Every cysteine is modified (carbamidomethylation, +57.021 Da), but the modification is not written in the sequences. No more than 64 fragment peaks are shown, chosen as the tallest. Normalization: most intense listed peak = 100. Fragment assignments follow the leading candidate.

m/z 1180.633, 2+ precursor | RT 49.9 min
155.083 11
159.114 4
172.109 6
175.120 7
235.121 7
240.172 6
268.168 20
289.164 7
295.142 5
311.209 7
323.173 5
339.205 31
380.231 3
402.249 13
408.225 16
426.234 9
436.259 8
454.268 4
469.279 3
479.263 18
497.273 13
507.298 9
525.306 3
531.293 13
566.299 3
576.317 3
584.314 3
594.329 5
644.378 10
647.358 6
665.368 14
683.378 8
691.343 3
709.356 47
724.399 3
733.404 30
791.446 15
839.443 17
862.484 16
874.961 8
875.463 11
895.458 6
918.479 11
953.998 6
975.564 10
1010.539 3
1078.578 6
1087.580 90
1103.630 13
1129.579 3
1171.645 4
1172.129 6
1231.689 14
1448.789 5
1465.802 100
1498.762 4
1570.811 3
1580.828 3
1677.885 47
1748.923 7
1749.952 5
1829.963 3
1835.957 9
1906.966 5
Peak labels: {"internal-PG": 155.083, "a2": 159.114, "y1": 175.120, "internal-PH": 235.121, "internal-PGL": 268.168, "y2": 289.164, "b4-H2O": 323.173, "internal-PGLA": 339.205, "y3": 402.249, "internal-PGLAS": 426.234, "b5-H2O": 436.259, "b5": 454.268, "internal-PGLASA": 497.273, "b6-H2O": 507.298, "b6": 525.306, "y4": 531.293, "b7-H2O": 594.329, "y5": 644.378, "b8-H2O": 665.368, "b8": 683.378, "y12-H2O++": 724.399, "y12++": 733.404, "y6": 791.446, "y14++": 839.443, "y7": 862.484, "y15++": 874.961, "y15++ iso1": 875.463, "b10": 895.458, "y16++": 918.479, "y17++": 953.998, "y8": 975.564, "y18++": 1010.539, "y20-H2O++": 1078.578, "y20++": 1087.580, "y9": 1103.630, "b12": 1129.579, "p-NH3++": 1172.129, "y10": 1231.689, "y12-NH3": 1448.789, "y12": 1465.802, "b15": 1498.762, "y13": 1580.828, "y14": 1677.885, "y15": 1748.923, "b18": 1829.963, "y16": 1835.957}
Peptide candidates:
1) SVPGLASAPDPHQQLAFLEINR (confidence 99%)
Mods: none
Molecular formula: C105H166N30O32
Calculated monoisotopic mass: 2359.2284 Da
Matched intensity: 81%
Observed mass: 2359.251 Da
Residues whose order the peaks leave open: S1-V2, P3-G4, P11-H12

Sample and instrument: Sample organism: Homo sapiens. Fragmentation method: HCD.